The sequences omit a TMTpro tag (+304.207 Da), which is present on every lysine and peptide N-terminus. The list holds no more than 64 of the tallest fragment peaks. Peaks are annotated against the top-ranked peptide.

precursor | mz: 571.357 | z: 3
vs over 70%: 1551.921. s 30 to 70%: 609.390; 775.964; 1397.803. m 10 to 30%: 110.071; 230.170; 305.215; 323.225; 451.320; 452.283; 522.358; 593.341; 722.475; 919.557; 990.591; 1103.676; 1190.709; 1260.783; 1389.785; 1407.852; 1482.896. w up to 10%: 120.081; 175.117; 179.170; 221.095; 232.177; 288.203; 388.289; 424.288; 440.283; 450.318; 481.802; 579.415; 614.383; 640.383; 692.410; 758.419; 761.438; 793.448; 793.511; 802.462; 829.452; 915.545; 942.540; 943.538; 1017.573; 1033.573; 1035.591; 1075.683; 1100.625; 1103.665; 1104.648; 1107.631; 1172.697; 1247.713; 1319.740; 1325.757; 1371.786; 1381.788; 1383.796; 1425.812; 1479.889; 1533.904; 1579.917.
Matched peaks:
609.39 → y3
451.32 → y1
990.59 → b6
305.22 → tag ion
452.28 → b5++
1103.68 → b7
722.48 → y4
522.36 → y2
1190.71 → b8
1075.68 → a7
1172.70 → b8-H2O
Peptide: ITDLRSISAK
Confidence: 0.98
PTMs: only the fixed ones
Formula: C63[13C]14H136N16[15N]4O22
Theoretical neutral mass: 1711.0489 Da
Intensity explained: 28%
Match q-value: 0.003

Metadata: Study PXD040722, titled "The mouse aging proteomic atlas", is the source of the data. Origin (species): Mus musculus. Sample details: strain: C57BL/6J; genotype: wild type; mixed in run: ages 6, 15, 24 and 30 months. Peptides were produced with trypsin as the protease. Instrument used: Orbitrap Fusion Lumos.